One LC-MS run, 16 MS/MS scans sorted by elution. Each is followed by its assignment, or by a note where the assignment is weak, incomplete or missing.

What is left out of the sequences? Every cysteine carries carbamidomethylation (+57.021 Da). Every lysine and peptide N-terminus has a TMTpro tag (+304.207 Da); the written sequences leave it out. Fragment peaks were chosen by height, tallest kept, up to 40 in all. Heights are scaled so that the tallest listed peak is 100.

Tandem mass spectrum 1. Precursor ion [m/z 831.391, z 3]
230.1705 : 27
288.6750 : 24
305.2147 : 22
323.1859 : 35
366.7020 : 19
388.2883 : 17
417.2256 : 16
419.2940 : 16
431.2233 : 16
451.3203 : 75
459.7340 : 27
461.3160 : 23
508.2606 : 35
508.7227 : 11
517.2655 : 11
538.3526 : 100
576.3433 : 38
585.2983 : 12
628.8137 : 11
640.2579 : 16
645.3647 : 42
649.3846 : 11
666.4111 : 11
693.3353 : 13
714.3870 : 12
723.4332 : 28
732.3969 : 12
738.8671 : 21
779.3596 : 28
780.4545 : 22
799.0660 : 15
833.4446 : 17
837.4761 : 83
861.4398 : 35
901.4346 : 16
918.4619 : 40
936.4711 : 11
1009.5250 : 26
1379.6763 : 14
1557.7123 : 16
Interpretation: RDS[+79.9663]SEGPPGSEGDGGGQSK, probability 90%; else RDSS[+79.9663]EGPPGSEGDGGGQSK, probability 5%
The doubt is over which residue is modified.
Molecular formula: C85[13C]14H161N26[15N]4O42P; Explained intensity: 83%; Bonds covered: 11 of 18; From protein: SNF-related serine/threonine-protein kinase (Snrk, Q8VDU5); Observed mass: 2491.151 Da
Fragment ions under the best match: y(2) 538.3526, y(6) 837.4761, y(1) 451.3203, b(3)-H3PO4 645.3647, b(6)-H3PO4 918.4619, b(2) 576.3433, b(3)-H3PO4^2+ 323.1859, b(5)-H3PO4 861.4398, b(7)-H3PO4^2+ 508.2606, b(13)-H3PO4^2+ 779.3596, y(4) 723.4332, b(6)-H3PO4^2+ 459.7340, y(8) 1009.5250, b(2)^2+ 288.6750, b(1) 461.3160, y(5) 780.4545, tag ion 305.2147, y(13)^2+ 738.8671, b(4)-H3PO4^2+ 366.7020, b(5)-H3PO4^2+ 431.2233, b(13)-H3PO4 1557.7123, y(12) 1379.6763, b(11)-H3PO4^2+ 693.3353, b(4)-H3PO4 732.3969, b(9)-H3PO4^2+ 585.2983, b(10)-H3PO4^2+ 628.8137, y(3) 666.4111, y(3)-NH3 649.3846, b(6)^2+ 508.7227

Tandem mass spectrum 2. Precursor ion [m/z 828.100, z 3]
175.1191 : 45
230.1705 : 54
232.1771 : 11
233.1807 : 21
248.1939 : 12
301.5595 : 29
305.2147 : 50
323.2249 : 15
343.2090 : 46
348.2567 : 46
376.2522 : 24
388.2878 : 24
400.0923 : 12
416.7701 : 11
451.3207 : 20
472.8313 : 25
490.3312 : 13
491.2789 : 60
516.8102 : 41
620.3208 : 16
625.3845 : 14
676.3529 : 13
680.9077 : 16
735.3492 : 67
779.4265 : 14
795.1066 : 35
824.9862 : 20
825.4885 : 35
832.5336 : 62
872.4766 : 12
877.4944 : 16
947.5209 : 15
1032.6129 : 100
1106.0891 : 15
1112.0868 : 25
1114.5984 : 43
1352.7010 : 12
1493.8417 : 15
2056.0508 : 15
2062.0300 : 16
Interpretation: ADEDKS[+79.9663]DAEGKPAR picked at isotope +1, probability 99%
Molecular formula: C83[13C]21H173N22[15N]6O38P; Explained intensity: 60%; Bonds covered: 8 of 13; From protein: Transcription elongation factor A protein-like 5 (Tceal5, Q8CCT4); Observed mass: 2481.278 Da (M+1 peak)
Fragment ions: y(7) 1032.6129, b(4) 735.3492, y(5) 832.5336, b(2) 491.2789, tag ion 305.2147, y(3) 343.2090, a(1) 348.2567, y(1) 175.1191, y(7)^2+ 516.8102, p-H3PO4^3+ 795.1066, y(10)-H3PO4^2+ 13C 825.4885, b(1) 376.2522, y(10)-H3PO4^2+ 824.9862, b(3) 620.3208, b(7)-H3PO4^2+ 676.3529, internal GK 490.3312, y(5)^2+ 416.7701

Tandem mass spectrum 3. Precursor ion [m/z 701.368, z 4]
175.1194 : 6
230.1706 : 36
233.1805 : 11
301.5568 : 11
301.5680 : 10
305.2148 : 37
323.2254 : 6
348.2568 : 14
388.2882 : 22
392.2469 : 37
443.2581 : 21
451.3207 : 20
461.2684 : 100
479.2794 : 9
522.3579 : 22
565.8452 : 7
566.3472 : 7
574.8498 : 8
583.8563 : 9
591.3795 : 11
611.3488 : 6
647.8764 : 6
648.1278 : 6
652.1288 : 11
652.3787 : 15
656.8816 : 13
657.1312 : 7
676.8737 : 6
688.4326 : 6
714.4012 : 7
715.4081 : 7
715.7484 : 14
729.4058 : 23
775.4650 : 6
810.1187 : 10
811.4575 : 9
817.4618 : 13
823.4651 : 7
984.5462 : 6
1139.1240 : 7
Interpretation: SSPAS[+79.9663]KPGSTPSRPSS[+79.9663]AK picked at isotope +1, probability 30%; else SS[+79.9663]PASKPGSTPSRPSS[+79.9663]AK picked at isotope +1, probability 20%; else SSPAS[+79.9663]KPGST[+79.9663]PSRPSSAK picked at isotope +1, probability 5%; else SSPAS[+79.9663]KPGSTPSRPS[+79.9663]SAK picked at isotope +1, probability 5%; else none of these, probability 40%
The doubt is over which residue is modified.
Observed mass: 2801.443 Da (M+1 peak)
Fragment ions under the best match: b(2)-H2O 461.2684, tag ion 305.2148, b(1) 392.2469, y(12)-H3PO4^2+ 729.4058, y(2) 522.3579, y(1) 451.3207, y(10)-H3PO4^2+ 652.3787, y(3)-H3PO4 591.3795, b(2) 479.2794, b(6)-H3PO4^2+ 574.8498, y(5)-H3PO4 775.4650

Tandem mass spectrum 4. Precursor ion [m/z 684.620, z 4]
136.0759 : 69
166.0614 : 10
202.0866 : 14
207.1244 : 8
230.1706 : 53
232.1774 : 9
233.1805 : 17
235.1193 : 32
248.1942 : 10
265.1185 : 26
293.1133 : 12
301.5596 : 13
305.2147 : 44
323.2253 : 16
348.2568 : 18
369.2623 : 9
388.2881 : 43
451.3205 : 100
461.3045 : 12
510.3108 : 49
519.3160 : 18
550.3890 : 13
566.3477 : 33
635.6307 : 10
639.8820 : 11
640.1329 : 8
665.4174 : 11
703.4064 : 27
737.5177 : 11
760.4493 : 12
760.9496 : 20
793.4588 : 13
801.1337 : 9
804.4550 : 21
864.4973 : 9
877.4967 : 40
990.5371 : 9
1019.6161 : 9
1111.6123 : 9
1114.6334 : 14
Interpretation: KS[+79.9663]GSS[+79.9663]PKWTHDK picked at isotope +1, probability 45%; else KSGS[+79.9663]S[+79.9663]PKWTHDK picked at isotope +1, probability 40%; else KS[+79.9663]GS[+79.9663]SPKWTHDK picked at isotope +1, probability 5%
The doubt is over which residue is modified.
From protein: Bcl-2-associated transcription factor 1 (Bclaf1, Q8K019); Observed mass: 2734.451 Da (M+1 peak)
Fragment ions under the best match: y(1) 451.3205, tag ion 305.2147, y(2) 566.3477, y(3) 703.4064, y(4) 804.4550, y(7)^2+ 13C 760.9496, y(7)^2+ 760.4493, b(1) 737.5177, b(1)^2+ 369.2623, y(5) 990.5371

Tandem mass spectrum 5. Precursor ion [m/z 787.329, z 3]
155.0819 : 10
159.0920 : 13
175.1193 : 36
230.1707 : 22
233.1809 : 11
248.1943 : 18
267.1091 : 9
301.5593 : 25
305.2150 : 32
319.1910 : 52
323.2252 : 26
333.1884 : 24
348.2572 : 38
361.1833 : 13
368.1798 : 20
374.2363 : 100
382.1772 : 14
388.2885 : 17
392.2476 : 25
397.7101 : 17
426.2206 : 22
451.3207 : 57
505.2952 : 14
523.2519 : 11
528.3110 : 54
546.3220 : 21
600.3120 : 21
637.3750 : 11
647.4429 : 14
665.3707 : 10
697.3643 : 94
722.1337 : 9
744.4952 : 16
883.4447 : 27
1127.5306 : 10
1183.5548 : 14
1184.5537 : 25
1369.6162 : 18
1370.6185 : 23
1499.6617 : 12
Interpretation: S[+79.9663]PGHEGEGGGEWPGIS[+79.9663]GER picked at isotope +1, probability 99%
Molecular formula: C87[13C]7H142N26[15N]2O39P2; Explained intensity: 46%; Bonds covered: 3 of 18; From protein: non-specific serine/threonine protein kinase (Lmtk3, A0A3B2WCD2); Observed mass: 2358.965 Da (M+1 peak)
Fragment ions: y(7)-H3PO4 697.3643, b(3)-H3PO4 528.3110, y(1) 175.1193, tag ion 305.2150, y(8)-H3PO4 883.4447, y(12)-H3PO4 13C 1184.5537, b(4)-H3PO4^2+ 333.1884, y(14)-H3PO4 13C 1370.6185, b(6)-H3PO4^2+ 426.2206, y(6)-H3PO4 600.3120, y(14)-H3PO4 1369.6162, b(5)-H3PO4^2+ 397.7101, y(12)-H3PO4 1183.5548, b(4)^2+ 382.1772, W immonium 159.0920, y(3) 361.1833, b(4)-H3PO4 665.3707

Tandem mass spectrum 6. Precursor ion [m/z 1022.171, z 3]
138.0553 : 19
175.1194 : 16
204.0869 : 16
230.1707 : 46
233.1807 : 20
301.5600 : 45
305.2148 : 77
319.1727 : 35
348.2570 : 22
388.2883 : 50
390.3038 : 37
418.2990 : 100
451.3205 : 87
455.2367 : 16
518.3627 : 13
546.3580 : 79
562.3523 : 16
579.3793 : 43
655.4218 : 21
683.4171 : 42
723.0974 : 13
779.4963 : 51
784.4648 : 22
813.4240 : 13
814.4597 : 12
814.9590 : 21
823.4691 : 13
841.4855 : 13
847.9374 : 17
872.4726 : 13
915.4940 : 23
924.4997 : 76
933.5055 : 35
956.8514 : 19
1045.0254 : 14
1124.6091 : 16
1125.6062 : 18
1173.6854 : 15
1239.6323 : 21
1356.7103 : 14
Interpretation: LQHTGPADDGATRS[+79.9663]PS[+79.9663]IDSIQK picked at isotope +2, probability 80%; else LQHTGPADDGAT[+79.9663]RS[+79.9663]PSIDSIQK picked at isotope +2, probability 10%; else LQHTGPADDGAT[+79.9663]RSPS[+79.9663]IDSIQK picked at isotope +2, probability 10%
The doubt is over which residue is modified.
From protein: Plakophilin-4 (Pkp4, Q68FH0); Observed mass: 3063.491 Da (M+2 peak)
Fragment ions under the best match: b(1) 418.2990, y(1) 451.3205, b(2) 546.3580, tag ion 305.2148, y(4) 779.4963, y(2) 579.3793, b(3) 683.4171, a(1) 390.3038, b(4) 784.4648, b(9) 1239.6323, a(3) 655.4218, b(8) 13C 1125.6062, y(2)-NH3 562.3523, b(8) 1124.6091, y(8)-H3PO4 1173.6854, b(5) 841.4855, b(5)-H2O 823.4691, a(2) 518.3627

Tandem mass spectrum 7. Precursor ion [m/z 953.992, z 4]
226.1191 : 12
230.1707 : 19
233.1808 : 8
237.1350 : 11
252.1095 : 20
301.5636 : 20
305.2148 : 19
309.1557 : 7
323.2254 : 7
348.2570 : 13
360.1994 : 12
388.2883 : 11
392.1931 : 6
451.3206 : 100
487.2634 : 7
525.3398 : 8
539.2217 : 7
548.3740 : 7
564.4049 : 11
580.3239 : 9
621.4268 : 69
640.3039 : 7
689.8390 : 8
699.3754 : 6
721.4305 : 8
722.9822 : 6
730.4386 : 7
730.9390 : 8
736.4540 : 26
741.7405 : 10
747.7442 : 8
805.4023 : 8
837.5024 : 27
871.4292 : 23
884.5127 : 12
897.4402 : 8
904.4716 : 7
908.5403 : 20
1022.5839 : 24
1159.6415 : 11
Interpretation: RKSS[+79.9663]SSVHLM[+15.9949]EPQT[+79.9663]TVVHNATDGIK picked at isotope +2, probability 20%; else RKSS[+79.9663]SSVHLM[+15.9949]EPQTT[+79.9663]VVHNATDGIK picked at isotope +2, probability 20%; else RKS[+79.9663]SSSVHLM[+15.9949]EPQT[+79.9663]TVVHNATDGIK picked at isotope +2, probability 15%; else RKS[+79.9663]SSSVHLM[+15.9949]EPQTT[+79.9663]VVHNATDGIK picked at isotope +2, probability 15%; else none of these, probability 30%
The doubt is over which residue is modified.
Observed mass: 3811.939 Da (M+2 peak)
Fragment ions under the best match: y(1) 451.3206, y(3) 621.4268, y(5) 837.5024, y(4) 736.4540, y(7) 1022.5839, internal HN 252.1095, y(6) 908.5403, tag ion 305.2148, internal PQ 226.1191, y(2) 564.4049, y(8) 1159.6415, internal VH 237.1350, y(8)^2+ 580.3239, b(8)-H3PO4^2+ 13C 730.9390, b(4)-H3PO4^2+ 525.3398, b(8)-H3PO4^2+ 730.4386

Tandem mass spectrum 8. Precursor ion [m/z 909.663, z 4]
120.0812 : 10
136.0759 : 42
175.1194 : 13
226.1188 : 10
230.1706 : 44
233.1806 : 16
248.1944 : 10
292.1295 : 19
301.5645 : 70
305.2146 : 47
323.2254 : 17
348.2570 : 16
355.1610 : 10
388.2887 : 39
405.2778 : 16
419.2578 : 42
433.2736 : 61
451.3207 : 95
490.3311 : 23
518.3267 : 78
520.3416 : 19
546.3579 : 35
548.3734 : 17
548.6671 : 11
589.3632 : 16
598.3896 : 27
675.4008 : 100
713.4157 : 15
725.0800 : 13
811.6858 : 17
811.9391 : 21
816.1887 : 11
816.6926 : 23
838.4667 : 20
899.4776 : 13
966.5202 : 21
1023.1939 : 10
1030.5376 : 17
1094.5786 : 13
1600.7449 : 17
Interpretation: QLEYQQFEDDKLS[+79.9663]QRS[+79.9663]SS[+79.9663]S[+79.9663]K, probability 25%; else QLEYQQFEDDKLS[+79.9663]QRS[+79.9663]S[+79.9663]SS[+79.9663]K, probability 20%; else QLEYQQFEDDKLS[+79.9663]QRSS[+79.9663]S[+79.9663]S[+79.9663]K, probability 20%; else QLEYQQFEDDKLSQRS[+79.9663]S[+79.9663]S[+79.9663]S[+79.9663]K, probability 20%
The doubt is over which residue is modified.
Observed mass: 3634.623 Da
Fragment ions under the best match: b(3) 675.4008, y(1) 451.3207, b(1) 433.2736, tag ion 305.2146, Y immonium 136.0759, b(2) 546.3579, b(5) 966.5202, b(4) 838.4667, internal YQ 292.1295, y(2)-H3PO4 520.3416, b(10) 1600.7449, a(1) 405.2778, b(6) 1094.5786, F immonium 120.0812

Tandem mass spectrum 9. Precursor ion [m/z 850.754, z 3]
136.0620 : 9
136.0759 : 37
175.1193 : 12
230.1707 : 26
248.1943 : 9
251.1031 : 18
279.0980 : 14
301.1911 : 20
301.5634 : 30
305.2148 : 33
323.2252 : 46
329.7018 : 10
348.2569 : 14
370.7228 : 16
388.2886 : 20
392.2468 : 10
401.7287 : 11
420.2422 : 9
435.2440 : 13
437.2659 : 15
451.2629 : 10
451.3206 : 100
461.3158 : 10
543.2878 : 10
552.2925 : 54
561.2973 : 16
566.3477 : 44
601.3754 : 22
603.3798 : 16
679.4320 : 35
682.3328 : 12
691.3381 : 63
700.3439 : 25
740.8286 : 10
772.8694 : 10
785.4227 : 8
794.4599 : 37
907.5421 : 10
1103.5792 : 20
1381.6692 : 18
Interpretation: RAS[+79.9663]GSGVSDYDYLDLDK picked at isotope +1, probability 98%
Molecular formula: C95[13C]14H172N23[15N]4O40P; Explained intensity: 64%; Bonds covered: 6 of 16; From protein: E3 ubiquitin-protein ligase TRIM9 (Trim9, Q8C7M3); Observed mass: 2549.240 Da (M+1 peak)
Fragment ions: y(1) 451.3206, b(11)-H3PO4^2+ 691.3381, b(9)-H3PO4^2+ 552.2925, y(2) 566.3477, y(4) 794.4599, Y immonium 136.0759, y(3) 679.4320, tag ion 305.2148, b(3)-H3PO4 601.3754, b(9)-H3PO4 1103.5792, b(3)-H3PO4^2+ 301.1911, internal DY-CO 251.1031, b(11)-H3PO4 1381.6692, internal DY 279.0980, b(6)-H3PO4^2+ 401.7287, b(12)-H3PO4^2+ 772.8694, b(1) 461.3158, y(5) 907.5421, b(7)-H3PO4^2+ 451.2629, b(4)-H3PO4^2+ 329.7018

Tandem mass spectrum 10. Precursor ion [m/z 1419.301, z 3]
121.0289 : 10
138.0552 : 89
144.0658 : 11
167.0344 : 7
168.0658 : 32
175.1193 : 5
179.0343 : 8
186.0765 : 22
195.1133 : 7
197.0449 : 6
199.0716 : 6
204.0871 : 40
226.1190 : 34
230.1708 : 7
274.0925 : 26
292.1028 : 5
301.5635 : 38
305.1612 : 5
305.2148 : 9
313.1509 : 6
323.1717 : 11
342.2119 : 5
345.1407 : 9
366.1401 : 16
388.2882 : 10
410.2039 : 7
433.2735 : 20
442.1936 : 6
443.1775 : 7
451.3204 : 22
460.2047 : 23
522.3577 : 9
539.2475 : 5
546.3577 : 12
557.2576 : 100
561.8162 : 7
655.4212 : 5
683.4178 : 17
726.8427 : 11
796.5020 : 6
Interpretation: QLHIEGAS[+79.9663]LELSDDDTESKTS[+79.9663]DVNDTQPPQSE picked at isotope +2, probability 10%; else QLHIEGAS[+79.9663]LELS[+79.9663]DDDTESKTSDVNDTQPPQSE picked at isotope +2, probability 10%; else QLHIEGAS[+79.9663]LELSDDDTES[+79.9663]KTSDVNDTQPPQSE picked at isotope +2, probability 10%; else QLHIEGAS[+79.9663]LELSDDDT[+79.9663]ESKTSDVNDTQPPQSE picked at isotope +2, probability 5%; else none of these, probability 65%
The doubt is over which residue is modified.
Observed mass: 4254.881 Da (M+2 peak)
Fragment ions under the best match: y(5) 557.2576, y(4) 460.2047, b(1) 433.2735, b(3) 683.4178, b(2) 546.3577, internal QPP 323.1717, tag ion 305.2148, y(3)-H2O 345.1407, y(4)-NH3 443.1775, internal PPQS 410.2039, b(8)-H3PO4^2+ 561.8162, y(4)-H2O 442.1936, b(4) 796.5020, internal PQS 313.1509, b(3)^2+ 342.2119, y(5)-H2O 539.2475, a(3) 655.4212

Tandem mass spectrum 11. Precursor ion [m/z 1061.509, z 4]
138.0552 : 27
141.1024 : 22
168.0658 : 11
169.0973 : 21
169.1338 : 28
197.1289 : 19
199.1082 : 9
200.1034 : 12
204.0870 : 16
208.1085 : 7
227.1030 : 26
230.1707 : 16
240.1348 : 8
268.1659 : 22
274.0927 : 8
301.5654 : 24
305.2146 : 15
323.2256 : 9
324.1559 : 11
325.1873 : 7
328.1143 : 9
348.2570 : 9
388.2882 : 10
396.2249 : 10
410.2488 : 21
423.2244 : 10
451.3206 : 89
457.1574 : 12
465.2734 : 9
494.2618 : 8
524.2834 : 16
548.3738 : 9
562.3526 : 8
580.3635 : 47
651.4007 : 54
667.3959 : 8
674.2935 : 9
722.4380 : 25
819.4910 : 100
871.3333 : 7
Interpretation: RHS[+79.9663]SSGS[+79.9663]LAWAPDDEVEADVVPEPVAGAQPAAEK picked at isotope +2, probability 15%; else RHS[+79.9663]SS[+79.9663]GSLAWAPDDEVEADVVPEPVAGAQPAAEK picked at isotope +2, probability 10%; else RHSSS[+79.9663]GS[+79.9663]LAWAPDDEVEADVVPEPVAGAQPAAEK picked at isotope +2, probability 10%; else RHS[+79.9663]S[+79.9663]SGSLAWAPDDEVEADVVPEPVAGAQPAAEK picked at isotope +2, probability 10%; else none of these, probability 55%
The doubt is over which residue is modified.
Observed mass: 4242.007 Da (M+2 peak)
Fragment ions under the best match: y(5) 819.4910, y(1) 451.3206, y(3) 651.4007, y(2) 580.3635, internal VP-CO 169.1338, internal PE 227.1030, y(4) 722.4380, internal AP-CO 141.1024, internal PVA 268.1659, internal AP 169.0973, y(5)^2+ 410.2488, internal VP 197.1289, internal PVAGAQ 524.2834, tag ion 305.2146, internal PDDE 457.1574, internal AQ 200.1034, internal PEP 324.1559, internal VPEP 423.2244, internal PVAGA 396.2249, b(9)^2+ 674.2935, internal PDD 328.1143, y(6)-H2O^2+ 465.2734, internal PE-CO 199.1082, internal PAA 240.1348, internal PEPVA 494.2618, y(2)-H2O 562.3526, b(3)-H3PO4 667.3959, internal PVAG 325.1873

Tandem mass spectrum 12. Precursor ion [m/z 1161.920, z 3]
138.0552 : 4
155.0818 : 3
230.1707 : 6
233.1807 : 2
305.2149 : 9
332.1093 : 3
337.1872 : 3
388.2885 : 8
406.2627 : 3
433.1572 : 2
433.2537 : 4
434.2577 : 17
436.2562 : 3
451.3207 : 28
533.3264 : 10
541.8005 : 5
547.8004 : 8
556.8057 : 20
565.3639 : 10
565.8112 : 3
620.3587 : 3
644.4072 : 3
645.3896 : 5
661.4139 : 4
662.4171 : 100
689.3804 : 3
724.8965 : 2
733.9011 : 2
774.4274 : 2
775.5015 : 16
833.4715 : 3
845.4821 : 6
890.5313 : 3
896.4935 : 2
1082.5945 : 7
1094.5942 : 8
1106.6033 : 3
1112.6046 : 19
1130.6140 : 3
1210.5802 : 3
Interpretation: EVSS[+79.9663]RPSTPGLSVVSGIS[+79.9663]ATSEDIPNK picked at isotope +1, probability 20%; else EVSS[+79.9663]RPSTPGLSVVS[+79.9663]GISATSEDIPNK picked at isotope +1, probability 15%; else EVSS[+79.9663]RPSTPGLS[+79.9663]VVSGISATSEDIPNK picked at isotope +1, probability 10%; else EVSS[+79.9663]RPSTPGLSVVSGISAT[+79.9663]SEDIPNK picked at isotope +1, probability 10%; else none of these, probability 45%
The doubt is over which residue is modified.
Observed mass: 3482.738 Da (M+1 peak)
Fragment ions under the best match: y(3) 662.4171, y(1) 451.3207, b(1) 434.2577, y(4) 775.5015, y(2) 565.3639, b(2) 533.3264, tag ion 305.2149, b(5)-H3PO4 845.4821, y(3)-NH3 645.3896, b(8)-H3PO4 1130.6140, b(8)-H3PO4^2+ 565.8112, a(1) 406.2627, internal PG 155.0818, y(5) 890.5313, y(7) 1106.6033, internal SED 332.1093, b(4)-H3PO4 689.3804, b(8)-H2O 1210.5802, b(3) 620.3587, y(3)-H2O 644.4072, internal TSED 433.1572

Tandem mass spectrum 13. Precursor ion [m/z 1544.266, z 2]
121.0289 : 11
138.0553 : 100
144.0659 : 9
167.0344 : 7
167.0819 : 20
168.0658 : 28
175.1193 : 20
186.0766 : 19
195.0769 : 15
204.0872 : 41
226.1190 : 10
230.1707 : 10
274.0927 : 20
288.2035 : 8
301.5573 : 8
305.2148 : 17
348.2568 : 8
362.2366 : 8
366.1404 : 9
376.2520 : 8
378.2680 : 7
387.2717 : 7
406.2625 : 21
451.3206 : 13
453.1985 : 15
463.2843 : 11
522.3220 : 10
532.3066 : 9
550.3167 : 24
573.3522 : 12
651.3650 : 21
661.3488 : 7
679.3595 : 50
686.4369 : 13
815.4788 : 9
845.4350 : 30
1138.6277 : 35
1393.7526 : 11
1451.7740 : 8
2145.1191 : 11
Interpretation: TGSEPS[+79.9663]PPQGGGSLGPSAPPEEIWVLR picked at isotope +1, probability 95%
Molecular formula: C127[13C]7H210N33[15N]2O46P; Explained intensity: 50%; Bonds covered: 12 of 26; From protein: Caskin-1 (Caskin1, Q6P9K8); Observed mass: 3086.517 Da (M+1 peak)
Fragment ions: b(4) 679.3595, y(9) 1138.6277, b(6)-H3PO4 845.4350, b(3) 550.3167, b(1) 406.2625, a(4) 651.3650, y(1) 175.1193, tag ion 305.2148, internal PPEE 453.1985, y(5) 686.4369, y(4) 573.3522, b(2) 463.2843, y(12) 1393.7526, internal PQ 226.1190, a(3) 522.3220, b(3)-H2O 532.3066, y(6) 815.4788, y(2) 288.2035, a(1) 378.2680, y(3) 387.2717, b(4)-H2O 661.3488

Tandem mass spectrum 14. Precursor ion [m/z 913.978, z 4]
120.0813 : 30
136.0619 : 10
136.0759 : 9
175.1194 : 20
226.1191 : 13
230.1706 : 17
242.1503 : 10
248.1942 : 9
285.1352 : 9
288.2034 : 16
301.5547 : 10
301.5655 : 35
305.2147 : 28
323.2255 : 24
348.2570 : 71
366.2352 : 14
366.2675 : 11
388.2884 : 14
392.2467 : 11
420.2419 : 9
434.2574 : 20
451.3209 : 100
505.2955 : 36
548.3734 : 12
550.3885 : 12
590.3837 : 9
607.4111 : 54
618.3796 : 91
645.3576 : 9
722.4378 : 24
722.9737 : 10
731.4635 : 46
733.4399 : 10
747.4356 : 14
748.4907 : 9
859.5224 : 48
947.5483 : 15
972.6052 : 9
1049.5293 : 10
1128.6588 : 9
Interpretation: EALLQLSSPLHFVNTHFNGAGS[+79.9663]PQDGVK picked at isotope +1, probability 55%; else EALLQLSS[+79.9663]PLHFVNTHFNGAGSPQDGVK picked at isotope +1, probability 15%; else EALLQLSSPLHFVNT[+79.9663]HFNGAGSPQDGVK picked at isotope +1, probability 10%; else none of these, probability 20%
The doubt is over which residue is modified.
From protein: Reticulophagy regulator 2 (Retreg2, Q6NS82); Observed mass: 3651.883 Da (M+1 peak)
Fragment ions under the best match: y(1) 451.3209, b(3) 618.3796, y(3) 607.4111, b(5) 859.5224, b(4) 731.4635, b(2) 505.2955, F immonium 120.0813, tag ion 305.2147, y(4) 722.4378, b(1) 434.2574, y(6) 947.5483, b(11)^2+ 747.4356, internal PQ 226.1191, y(2) 550.3885, internal LQ 242.1503, b(6) 972.6052, b(8)-H2O 1128.6588, internal HF 285.1352, a(3) 590.3837

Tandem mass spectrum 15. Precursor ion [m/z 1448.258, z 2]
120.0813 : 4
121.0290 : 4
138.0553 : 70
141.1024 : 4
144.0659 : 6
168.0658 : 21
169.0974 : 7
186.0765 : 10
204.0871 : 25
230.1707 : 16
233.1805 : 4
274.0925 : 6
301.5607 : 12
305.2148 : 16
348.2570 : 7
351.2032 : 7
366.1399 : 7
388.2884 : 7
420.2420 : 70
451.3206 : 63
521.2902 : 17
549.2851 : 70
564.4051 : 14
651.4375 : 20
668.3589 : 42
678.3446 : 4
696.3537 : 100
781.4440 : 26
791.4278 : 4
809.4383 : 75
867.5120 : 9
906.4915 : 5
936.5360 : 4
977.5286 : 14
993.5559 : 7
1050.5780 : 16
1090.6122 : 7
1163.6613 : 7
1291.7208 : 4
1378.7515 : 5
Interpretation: DEFLPALSLQSGALGGS[+79.9663]SESLK picked at isotope +1, probability 95%
Molecular formula: C112[13C]14H207N26[15N]4O44P; Explained intensity: 75%; Bonds covered: 11 of 21; From protein: Ankyrin-2 (Ank2, Q8C8R3); Observed mass: 2894.501 Da (M+1 peak)
Fragment ions: b(3) 696.3537, b(4) 809.4383, b(2) 549.2851, b(1) 420.2420, y(1) 451.3206, a(3) 668.3589, a(4) 781.4440, y(3) 651.4375, a(2) 521.2902, tag ion 305.2148, y(8)-H3PO4 1050.5780, y(2) 564.4051, b(6) 977.5286, y(5) 867.5120, y(7)-H3PO4 993.5559, y(9)-H3PO4 1163.6613, internal PA 169.0974, b(7) 1090.6122, y(12)-H3PO4 1378.7515, b(5) 906.4915, y(11)-H3PO4 1291.7208, b(4)-H2O 791.4278, F immonium 120.0813, b(3)-H2O 678.3446, y(6)-H3PO4 936.5360, internal PA-CO 141.1024

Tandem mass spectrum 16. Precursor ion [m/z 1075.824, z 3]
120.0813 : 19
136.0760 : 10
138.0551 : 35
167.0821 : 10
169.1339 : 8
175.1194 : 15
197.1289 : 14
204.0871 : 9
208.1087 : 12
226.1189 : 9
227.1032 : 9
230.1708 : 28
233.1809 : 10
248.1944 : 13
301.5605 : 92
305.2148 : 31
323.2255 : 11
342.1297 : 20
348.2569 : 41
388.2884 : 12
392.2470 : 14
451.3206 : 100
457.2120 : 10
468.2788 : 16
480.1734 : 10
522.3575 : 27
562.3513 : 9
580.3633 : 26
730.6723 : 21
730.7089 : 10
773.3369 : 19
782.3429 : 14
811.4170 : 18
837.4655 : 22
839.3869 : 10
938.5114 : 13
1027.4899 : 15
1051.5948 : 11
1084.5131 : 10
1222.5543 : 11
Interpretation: YVEDTDGS[+79.9663]S[+79.9663]PEDLMAVLTGAEEK picked at isotope +1, probability 90%
Molecular formula: C119[13C]14H214N26[15N]4O55P2S; Explained intensity: 38%; Bonds covered: 9 of 22; From protein: Reticulon-3 (Rtn3, Q9ES97); Observed mass: 3224.450 Da (M+1 peak)
Fragment ions: y(1) 451.3206, tag ion 305.2148, y(2) 580.3633, y(5) 837.4655, internal PED 342.1297, b(4) 811.4170, b(1) 468.2788, b(6) 1027.4899, y(6) 938.5114, y(7) 1051.5948, b(7) 1084.5131, Y immonium 136.0760, y(2)-H2O 562.3513

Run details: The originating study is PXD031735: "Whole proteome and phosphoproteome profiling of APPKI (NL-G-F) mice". The sample was sourced from Mus musculus. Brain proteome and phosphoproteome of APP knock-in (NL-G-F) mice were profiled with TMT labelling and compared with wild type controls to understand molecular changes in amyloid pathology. Sample conditions: material: brain. The peptides come from proteins digested with trypsin. For these measurements the instrument was Q Exactive HF and fragmentation was done by HCD.